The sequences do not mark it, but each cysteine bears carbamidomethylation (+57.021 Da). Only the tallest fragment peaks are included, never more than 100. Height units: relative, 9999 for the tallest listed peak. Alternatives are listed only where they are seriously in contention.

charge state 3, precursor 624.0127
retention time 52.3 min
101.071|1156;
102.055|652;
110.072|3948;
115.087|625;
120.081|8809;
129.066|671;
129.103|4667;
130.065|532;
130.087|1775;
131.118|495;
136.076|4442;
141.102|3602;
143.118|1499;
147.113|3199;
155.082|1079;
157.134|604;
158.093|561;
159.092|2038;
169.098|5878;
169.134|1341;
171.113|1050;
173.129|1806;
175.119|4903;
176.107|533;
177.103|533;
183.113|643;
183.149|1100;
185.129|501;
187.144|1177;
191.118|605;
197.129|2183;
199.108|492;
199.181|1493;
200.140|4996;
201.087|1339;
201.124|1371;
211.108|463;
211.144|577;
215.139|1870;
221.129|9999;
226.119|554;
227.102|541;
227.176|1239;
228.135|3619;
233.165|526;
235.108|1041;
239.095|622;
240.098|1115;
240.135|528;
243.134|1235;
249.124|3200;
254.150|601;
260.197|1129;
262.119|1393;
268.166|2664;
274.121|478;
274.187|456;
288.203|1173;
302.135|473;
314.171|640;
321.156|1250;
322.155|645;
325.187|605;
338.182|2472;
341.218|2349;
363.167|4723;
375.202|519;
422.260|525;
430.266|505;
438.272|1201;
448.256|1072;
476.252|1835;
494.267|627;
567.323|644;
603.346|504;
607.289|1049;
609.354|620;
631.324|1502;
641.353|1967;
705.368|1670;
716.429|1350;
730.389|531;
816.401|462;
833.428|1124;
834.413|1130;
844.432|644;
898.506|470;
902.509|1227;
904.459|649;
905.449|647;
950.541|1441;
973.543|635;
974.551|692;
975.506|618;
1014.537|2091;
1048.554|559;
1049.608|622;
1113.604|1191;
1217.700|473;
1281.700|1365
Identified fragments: immonium H at 110.072; immonium F at 120.081; y1-H2O at 129.103; y1-NH3 at 130.087; y1 at 147.113; a2 at 221.129; int AVG at 228.135; b2 at 249.124; y2 at 260.197; int PAV at 268.166; int PAVG at 325.187; int NLI at 341.218; b3 at 363.167; int FNL at 375.202; y4-CH4SO at 430.266; int NLIP at 438.272; a4 at 448.256; b4 at 476.252; y4 at 494.267; y5-CH4SO at 567.323; y12-CH4SO^2 at 609.354; y5 at 631.324; y12^2 at 641.353; y6 at 730.389; y7 at 844.432; y9-CH4SO at 950.541; y9 at 1014.537; y10-CH4SO at 1049.608; y10 at 1113.604; y12-CH4SO at 1217.700; y12 at 1281.700
Best hit: TFNLIPAVGLNVHSM(ox)LK, probability 0.99
Chemical formula: C85H140N22O23S; Error: -1.1 ppm; Explained intensity: 46%; Bonds covered: 12 of 16; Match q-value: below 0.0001; Neutral mass: 1869.016 Da; Order not fixed by the main ion series: T1-F2, P6-A7, G9-L10, S14-M15

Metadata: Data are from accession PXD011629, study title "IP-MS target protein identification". Monoclonal antibodies were used to immunoprecipitate their target proteins from cell culture extracts, maize or zebrafish tissue lysates. The specific bands, identified by comparison with a negative antibody control on SDS-PAGE and Western blot, were excised and analysed by LC-MS/MS to identify the antigen. Sample details: material: SDS-PAGE gel band of immunoprecipitate; treatment: immunoprecipitation with monoclonal antibody; extract: antibody pull-down, in-gel digest. Digestion enzyme: trypsin. Peptide fragmentation: HCD.